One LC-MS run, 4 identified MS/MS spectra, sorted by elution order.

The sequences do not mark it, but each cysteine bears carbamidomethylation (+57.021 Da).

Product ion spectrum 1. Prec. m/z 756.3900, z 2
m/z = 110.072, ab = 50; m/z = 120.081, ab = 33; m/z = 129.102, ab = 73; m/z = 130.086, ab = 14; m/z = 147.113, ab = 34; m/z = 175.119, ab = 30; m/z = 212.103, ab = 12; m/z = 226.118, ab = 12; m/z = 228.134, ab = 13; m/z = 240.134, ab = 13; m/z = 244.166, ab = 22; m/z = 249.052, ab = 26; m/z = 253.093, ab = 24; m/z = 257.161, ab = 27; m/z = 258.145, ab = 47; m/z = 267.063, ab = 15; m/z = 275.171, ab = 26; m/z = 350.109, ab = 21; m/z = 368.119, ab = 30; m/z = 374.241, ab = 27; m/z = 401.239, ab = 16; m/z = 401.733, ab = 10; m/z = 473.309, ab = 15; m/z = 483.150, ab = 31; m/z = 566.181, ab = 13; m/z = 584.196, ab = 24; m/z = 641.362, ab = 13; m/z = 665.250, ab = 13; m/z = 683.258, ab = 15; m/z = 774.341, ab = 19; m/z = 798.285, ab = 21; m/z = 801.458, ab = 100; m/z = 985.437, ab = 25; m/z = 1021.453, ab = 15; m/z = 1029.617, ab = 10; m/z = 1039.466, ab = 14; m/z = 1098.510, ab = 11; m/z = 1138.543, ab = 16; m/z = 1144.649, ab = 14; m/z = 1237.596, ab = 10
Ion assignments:
147.11  y1 +K
275.17  y2 +Q
374.24  y3 +V
473.31  y4 +V
1029.62  y9
1144.65  y10 +D
641.36  y11 2+ +H
368.12  b3 +DDH
483.15  b4 +D
584.20  b5 +T
683.26  b6 +V
798.29  b7 +D
1039.47  b9 +KI
1138.54  b10 +V
1237.60  b11 +V
129.10  y1-H2O
130.09  y1-NH3
257.16  y2-H2O
258.15  y2-NH3
350.11  b3-H2O
566.18  b5-H2O
665.25  b6-H2O
1021.45  b9-H2O
228.13  internal VQ
253.09  internal DH
110.07  imm(H)
Peptide call: DDHDTVDKIVVQK (99%)
Elemental formula: C64H106N18O24
Calculated monoisotopic mass: 1510.7627 Da

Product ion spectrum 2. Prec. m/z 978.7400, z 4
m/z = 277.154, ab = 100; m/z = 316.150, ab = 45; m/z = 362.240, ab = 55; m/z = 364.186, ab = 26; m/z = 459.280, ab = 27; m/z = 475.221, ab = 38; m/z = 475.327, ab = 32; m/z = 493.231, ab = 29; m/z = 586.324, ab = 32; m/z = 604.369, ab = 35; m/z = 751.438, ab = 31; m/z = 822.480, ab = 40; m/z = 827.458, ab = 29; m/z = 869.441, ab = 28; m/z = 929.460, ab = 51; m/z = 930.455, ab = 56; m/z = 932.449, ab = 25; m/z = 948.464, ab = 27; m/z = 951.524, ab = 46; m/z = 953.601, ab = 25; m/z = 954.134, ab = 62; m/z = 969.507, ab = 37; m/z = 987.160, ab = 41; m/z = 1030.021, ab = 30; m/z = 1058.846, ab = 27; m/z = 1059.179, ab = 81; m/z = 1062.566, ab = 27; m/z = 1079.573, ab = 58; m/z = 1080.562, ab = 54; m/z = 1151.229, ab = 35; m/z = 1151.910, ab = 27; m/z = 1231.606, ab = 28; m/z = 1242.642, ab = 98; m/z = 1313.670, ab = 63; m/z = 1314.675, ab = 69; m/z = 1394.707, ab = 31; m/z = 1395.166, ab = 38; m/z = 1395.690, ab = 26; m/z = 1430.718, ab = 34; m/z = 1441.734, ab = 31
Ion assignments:
362.24  y3 +SKK
475.33  y4 +I
604.37  y5 +E
751.44  y6 +F
822.48  y7 +A
951.52  y8 +E
1079.57  y9 +Q
1242.64  y10 +Y
1313.67  y11 +A
1441.73  y12 +Q
1062.57  y9-NH3
1314.68  y11 13C
Peptide call: YYRYLAEVAAGDDKKGIVDQSQQAYQEAFEISKK (90%)
Elemental formula: C175H267N45O57
Calculated monoisotopic mass: 3910.9377 Da

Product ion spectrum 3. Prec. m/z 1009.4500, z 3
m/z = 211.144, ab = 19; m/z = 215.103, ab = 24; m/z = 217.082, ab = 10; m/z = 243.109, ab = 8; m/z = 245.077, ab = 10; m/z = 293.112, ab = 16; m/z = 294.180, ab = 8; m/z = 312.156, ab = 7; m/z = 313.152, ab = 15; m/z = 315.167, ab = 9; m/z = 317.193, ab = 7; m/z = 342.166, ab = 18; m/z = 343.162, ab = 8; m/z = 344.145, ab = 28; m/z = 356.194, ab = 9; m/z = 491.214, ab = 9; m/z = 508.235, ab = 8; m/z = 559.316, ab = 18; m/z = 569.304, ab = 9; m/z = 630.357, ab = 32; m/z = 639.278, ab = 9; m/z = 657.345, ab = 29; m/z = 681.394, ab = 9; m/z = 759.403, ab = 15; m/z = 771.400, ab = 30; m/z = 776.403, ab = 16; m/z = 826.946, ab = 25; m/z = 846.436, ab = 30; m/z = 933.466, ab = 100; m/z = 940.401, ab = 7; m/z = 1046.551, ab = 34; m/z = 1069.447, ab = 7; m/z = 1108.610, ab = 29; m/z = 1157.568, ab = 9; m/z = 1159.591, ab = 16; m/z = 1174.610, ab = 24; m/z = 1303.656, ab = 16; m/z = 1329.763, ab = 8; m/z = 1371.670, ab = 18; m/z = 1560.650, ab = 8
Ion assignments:
317.19  y3 +AAR
559.32  y5 +LE
630.36  y6 +A
759.40  y7 +E
846.44  y8 +S
933.47  y9 +S
1046.55  y10 +L
1174.61  y11 +Q
1303.66  y12 +E
1157.57  y11-NH3
Peptide call: [+43.0058]-DEFPLCGHMVSDEYEQLSSEALEAAR (90%)
Elemental formula: C127H192N34O48S2
Calculated monoisotopic mass: 3025.3070 Da

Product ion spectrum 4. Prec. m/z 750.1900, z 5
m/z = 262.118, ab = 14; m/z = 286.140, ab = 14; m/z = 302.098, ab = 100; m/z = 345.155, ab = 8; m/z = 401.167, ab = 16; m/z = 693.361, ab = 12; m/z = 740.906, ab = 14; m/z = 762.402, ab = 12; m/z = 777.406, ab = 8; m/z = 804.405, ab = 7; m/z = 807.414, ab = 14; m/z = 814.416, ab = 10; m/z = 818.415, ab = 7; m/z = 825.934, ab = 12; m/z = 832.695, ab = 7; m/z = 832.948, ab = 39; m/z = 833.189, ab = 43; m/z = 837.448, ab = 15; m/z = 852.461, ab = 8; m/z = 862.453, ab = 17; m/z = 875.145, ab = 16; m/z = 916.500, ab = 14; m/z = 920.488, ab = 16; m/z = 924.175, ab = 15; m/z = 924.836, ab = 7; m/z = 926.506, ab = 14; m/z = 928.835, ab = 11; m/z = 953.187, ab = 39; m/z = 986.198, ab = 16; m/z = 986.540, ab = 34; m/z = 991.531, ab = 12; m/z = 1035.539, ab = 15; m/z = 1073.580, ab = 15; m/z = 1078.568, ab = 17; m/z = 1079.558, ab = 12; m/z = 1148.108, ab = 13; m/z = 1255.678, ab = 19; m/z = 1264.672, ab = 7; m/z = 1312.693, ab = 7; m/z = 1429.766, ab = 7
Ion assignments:
1264.67  y10
762.40  y12 2+ +QM
862.45  y14 2+ +SL
926.51  y15 2+ +K
1148.11  y19 2+
1255.68  y21 2+ +SK
837.45  y21 3+
875.15  y22 3+ +I
924.18  y23 3+ +F
953.19  y24 3+ +S
986.20  y25 3+ +V
302.10  b3 +DAD
401.17  b4 +V
262.12  internal NF
286.14  internal ADV
986.54  y25 3+ 13C
Peptide call: DADVQNFVSFISKDSIQKSLQMYLERLKEEKG via the M+1 peak (85%); or something else (15%)
Elemental formula: C165H265N43O54S
Calculated monoisotopic mass: 3744.9033 Da

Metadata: The sample was prepared from Homo sapiens. The sample: material: colon mucosa biopsy (sigmoid); clinical group: ulcerative colitis (non-inflamed tissue); method: nanoLC C18, Q Exactive Plus, positive DDA, label-free. MS2 fragmentation method: HCD.